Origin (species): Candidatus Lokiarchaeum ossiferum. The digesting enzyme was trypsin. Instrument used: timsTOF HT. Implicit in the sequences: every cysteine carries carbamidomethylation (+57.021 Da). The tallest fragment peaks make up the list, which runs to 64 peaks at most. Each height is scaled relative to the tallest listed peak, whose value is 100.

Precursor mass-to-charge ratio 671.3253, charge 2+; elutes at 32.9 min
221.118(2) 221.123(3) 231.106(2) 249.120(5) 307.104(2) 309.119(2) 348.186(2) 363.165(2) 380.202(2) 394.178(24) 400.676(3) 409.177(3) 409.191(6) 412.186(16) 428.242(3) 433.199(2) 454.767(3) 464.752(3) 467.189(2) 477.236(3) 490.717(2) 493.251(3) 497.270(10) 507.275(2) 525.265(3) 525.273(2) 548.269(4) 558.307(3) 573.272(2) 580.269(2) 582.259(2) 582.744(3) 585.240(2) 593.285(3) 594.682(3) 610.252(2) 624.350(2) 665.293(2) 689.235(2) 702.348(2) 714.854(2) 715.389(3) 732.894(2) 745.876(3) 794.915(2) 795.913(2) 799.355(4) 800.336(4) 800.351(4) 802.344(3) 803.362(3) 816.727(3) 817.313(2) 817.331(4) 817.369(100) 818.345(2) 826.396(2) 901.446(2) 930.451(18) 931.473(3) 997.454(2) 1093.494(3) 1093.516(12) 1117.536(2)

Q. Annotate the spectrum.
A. 348.186 y3 +NSK, 477.236 y4 +E, 817.369 y7 +PNE, 409.191 y7(2+), 930.451 y8 +L, 1093.516 y9 +Y, 249.120 b2 +FT, 412.186 b3 +Y, 525.273 b4 +L, 799.355 y7-18, 800.336 y7-17, 400.676 y7-17(2+), 394.178 b3-18, 800.351 y7-18 iso1

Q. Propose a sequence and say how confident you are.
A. FTYLPNEENSK, probability 99%

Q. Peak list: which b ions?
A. b2, b3 and b4.

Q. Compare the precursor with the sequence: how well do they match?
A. The error is +8.3 ppm relative to the theoretical m/z of 671.3197.